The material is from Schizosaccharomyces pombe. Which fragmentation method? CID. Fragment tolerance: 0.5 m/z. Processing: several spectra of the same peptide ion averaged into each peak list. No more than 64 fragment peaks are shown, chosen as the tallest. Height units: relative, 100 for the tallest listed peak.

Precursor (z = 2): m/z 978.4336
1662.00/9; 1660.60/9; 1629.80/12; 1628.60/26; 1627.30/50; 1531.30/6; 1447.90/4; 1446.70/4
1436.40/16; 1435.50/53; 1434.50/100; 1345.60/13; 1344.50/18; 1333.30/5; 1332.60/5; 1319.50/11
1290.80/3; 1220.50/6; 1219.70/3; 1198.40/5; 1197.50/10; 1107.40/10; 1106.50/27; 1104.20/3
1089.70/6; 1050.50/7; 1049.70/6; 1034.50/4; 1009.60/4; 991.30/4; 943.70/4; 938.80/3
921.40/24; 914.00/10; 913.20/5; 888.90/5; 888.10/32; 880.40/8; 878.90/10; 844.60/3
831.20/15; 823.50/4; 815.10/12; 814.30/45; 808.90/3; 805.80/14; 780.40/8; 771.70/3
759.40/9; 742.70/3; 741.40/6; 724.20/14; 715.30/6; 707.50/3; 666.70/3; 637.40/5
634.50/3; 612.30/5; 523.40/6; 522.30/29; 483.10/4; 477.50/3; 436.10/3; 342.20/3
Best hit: SGALPWFFEHFDPENY, confident, 99%
Elemental formula: C95H118N20O26
Calculated mass: 1954.8526 Da
Explained intensity: 60%
Backbone bonds with an ion: 9 of 15
Source protein: Elongation factor 1-gamma (tef3, P40921)
Organism: Schizosaccharomyces pombe
Labelled peaks:
1662.00/9 unknown; 1660.60/9 b14+; 1629.80/12 unknown; 1628.60/26 unknown; 1627.30/50 y12+; 1531.30/6 unknown; 1447.90/4 unknown; 1446.70/4 unknown
1436.40/16 unknown; 1435.50/53 b12+ M+1; 1434.50/100 b12+; 1345.60/13 y10+ M+1; 1344.50/18 y10+; 1333.30/5 unknown; 1332.60/5 unknown; 1319.50/11 b11+
1290.80/3 unknown; 1220.50/6 unknown; 1219.70/3 unknown; 1198.40/5 y9+ M+1; 1197.50/10 y9+; 1107.40/10 unknown; 1106.50/27 unknown; 1104.20/3 unknown
1089.70/6 unknown; 1050.50/7 y8+; 1049.70/6 unknown; 1034.50/4 unknown; 1009.60/4 unknown; 991.30/4 unknown; 943.70/4 unknown; 938.80/3 unknown
921.40/24 y7+; 914.00/10 unknown; 913.20/5 unknown; 888.90/5 unknown; 888.10/32 b15++; 880.40/8 unknown; 878.90/10 unknown; 844.60/3 unknown
831.20/15 b14++; 823.50/4 unknown; 815.10/12 unknown; 814.30/45 y12++; 808.90/3 unknown; 805.80/14 unknown; 780.40/8 unknown; 771.70/3 unknown
759.40/9 b7+; 742.70/3 unknown; 741.40/6 b7-H2O+; 724.20/14 unknown; 715.30/6 unknown; 707.50/3 unknown; 666.70/3 unknown; 637.40/5 y5+
634.50/3 unknown; 612.30/5 b6+; 523.40/6 y4+ M+1; 522.30/29 y4+; 483.10/4 unknown; 477.50/3 unknown; 436.10/3 unknown; 342.20/3 unknown